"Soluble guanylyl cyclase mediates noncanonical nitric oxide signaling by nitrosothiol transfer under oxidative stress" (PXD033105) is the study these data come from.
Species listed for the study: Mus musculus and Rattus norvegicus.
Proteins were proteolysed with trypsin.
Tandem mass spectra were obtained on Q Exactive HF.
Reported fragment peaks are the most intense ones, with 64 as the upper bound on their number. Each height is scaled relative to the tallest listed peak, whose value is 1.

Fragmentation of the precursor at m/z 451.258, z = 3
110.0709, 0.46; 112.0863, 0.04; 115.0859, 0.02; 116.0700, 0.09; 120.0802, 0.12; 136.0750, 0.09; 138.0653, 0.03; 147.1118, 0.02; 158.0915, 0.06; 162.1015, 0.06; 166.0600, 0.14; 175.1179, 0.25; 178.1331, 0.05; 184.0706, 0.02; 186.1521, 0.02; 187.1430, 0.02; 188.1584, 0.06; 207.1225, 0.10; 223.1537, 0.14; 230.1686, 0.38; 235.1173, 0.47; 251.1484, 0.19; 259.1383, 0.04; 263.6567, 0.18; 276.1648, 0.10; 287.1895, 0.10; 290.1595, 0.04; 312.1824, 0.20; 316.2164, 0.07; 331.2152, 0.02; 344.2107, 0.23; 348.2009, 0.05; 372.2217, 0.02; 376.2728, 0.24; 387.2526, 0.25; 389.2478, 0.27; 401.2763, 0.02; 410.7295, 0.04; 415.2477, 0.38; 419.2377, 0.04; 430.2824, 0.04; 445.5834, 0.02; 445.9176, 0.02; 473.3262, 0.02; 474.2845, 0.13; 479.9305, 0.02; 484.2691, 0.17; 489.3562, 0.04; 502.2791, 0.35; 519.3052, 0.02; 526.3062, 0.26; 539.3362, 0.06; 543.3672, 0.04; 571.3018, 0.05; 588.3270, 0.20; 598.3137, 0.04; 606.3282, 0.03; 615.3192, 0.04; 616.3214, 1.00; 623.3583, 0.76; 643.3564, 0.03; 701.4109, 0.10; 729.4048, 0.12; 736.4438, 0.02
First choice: (tmt)-GGASNLPHLTR (prob. 0.99)
Modifications: a TMT 6/10/11-plex tag on the N-terminus | Monoisotopic mass: 1350.7571 Da | Explained intensity: 83% | Bond coverage: 10 of 10 | Neutral mass: 1350.752 Da | Residues whose order the peaks leave open: none
Fragment assignments: 110.0709: immonium H | 112.0863: immonium R-NH3 | 158.0915: y1-NH3 | 175.1179: y1 | 207.1225: PH-CO internal | 223.1537: HL-CO internal | 230.1686: cleaved tag | 235.1173: PH internal | 251.1484: HL internal | 259.1383: y2-NH3 | 263.6567: y4++ | 276.1648: y2 | 287.1895: b1 | 312.1824: y5++ | 316.2164: a2 | 344.2107: b2 | 348.2009: LPH internal | 372.2217: y3-NH3 | 387.2526: a3 | 389.2478: y3 | 415.2477: b3 | 445.5834: prec-NH3+++ | 445.9176: prec-NH3+++ isotope | 474.2845: a4 | 484.2691: b4-H2O | 502.2791: b4 | 526.3062: y4 | 588.3270: a5 | 598.3137: b5-H2O | 606.3282: y5-NH3 | 616.3214: b5 | 623.3583: y5 | 701.4109: a6 | 729.4048: b6 | 736.4438: y6